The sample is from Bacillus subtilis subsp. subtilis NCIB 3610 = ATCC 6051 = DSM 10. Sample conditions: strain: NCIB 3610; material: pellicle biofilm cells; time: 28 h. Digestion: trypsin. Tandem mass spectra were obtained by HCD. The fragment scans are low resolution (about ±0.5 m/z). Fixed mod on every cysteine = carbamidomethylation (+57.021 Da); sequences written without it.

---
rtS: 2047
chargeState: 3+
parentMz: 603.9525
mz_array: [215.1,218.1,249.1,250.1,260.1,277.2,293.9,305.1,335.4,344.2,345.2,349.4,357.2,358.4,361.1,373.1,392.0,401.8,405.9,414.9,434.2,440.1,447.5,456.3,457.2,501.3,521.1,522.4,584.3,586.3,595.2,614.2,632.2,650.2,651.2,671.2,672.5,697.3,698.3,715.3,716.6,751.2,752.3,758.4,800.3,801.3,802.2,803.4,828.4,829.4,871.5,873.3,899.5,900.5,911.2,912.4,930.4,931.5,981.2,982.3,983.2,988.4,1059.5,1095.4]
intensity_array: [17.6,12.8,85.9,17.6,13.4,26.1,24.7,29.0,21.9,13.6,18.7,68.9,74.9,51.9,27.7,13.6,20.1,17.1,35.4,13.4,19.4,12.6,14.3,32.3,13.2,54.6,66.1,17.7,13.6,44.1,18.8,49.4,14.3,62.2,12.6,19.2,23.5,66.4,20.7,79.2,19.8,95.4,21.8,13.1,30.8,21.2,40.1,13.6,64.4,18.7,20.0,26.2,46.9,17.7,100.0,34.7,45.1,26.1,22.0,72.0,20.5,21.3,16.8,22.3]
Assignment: MRVNITLACTECGER (near certain, 99%)
Modified residues: only the fixed ones
Molecular formula: C71H124N24O25S3
Calculated monoisotopic mass: 1808.8332 Da
Precursor error: +1.4 ppm
Share of listed intensity explained: 49%
Bond coverage: 9 of 14
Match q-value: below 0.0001
From protein: Large ribosomal subunit protein bL33A (rpmGA, P56849)
Protein's organism: Bacillus subtilis
Residues the ladder does not order: M1-N4, G13-R15
Fragment ions:
260.1  a(2)
361.1  y(3)
414.9  b(7)^2
456.3  y(7)^2
501.3  b(4)
521.1  y(4)
614.2  b(5)
632.2  y(5)-H2O
650.2  y(5)
651.2  y(5) isotope
697.3  b(6)-H2O
715.3  b(6)
751.2  y(6)
752.3  y(6) isotope
828.4  b(7)
829.4  b(7) isotope
899.5  b(8)
900.5  b(8) isotope
911.2  y(7)
912.4  y(7) isotope
982.3  y(8)
983.2  y(8) isotope
1059.5  b(9)
1095.4  y(9)